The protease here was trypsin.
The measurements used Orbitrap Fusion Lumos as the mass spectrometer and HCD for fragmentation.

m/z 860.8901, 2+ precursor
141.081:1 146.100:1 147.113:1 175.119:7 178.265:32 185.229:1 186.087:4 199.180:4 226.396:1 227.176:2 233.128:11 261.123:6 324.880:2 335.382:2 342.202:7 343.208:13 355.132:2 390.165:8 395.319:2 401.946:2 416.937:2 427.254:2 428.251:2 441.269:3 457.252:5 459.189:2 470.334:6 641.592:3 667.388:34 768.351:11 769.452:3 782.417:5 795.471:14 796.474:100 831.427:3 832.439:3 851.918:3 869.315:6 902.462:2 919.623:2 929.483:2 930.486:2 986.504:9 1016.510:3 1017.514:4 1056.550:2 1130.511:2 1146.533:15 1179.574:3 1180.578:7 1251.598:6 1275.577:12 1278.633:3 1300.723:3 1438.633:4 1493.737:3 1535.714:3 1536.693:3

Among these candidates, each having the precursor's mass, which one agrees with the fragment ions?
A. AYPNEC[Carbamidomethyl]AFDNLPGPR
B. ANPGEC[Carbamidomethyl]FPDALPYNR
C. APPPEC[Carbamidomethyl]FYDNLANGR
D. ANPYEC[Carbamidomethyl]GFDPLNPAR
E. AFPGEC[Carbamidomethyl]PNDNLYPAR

The answer is ANPYEC[Carbamidomethyl]GFDPLNPAR, option D.

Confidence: firm, 99%
Annotation:
y1: 175.119
y3: 343.208
y4: 457.252
y6: 667.388
y7: 782.417
y8: 929.483
y9: 986.504
y10: 1146.533
y11: 1275.577
y12: 1438.633
y13^2: 768.351
b2: 186.087
int. PYE: 390.165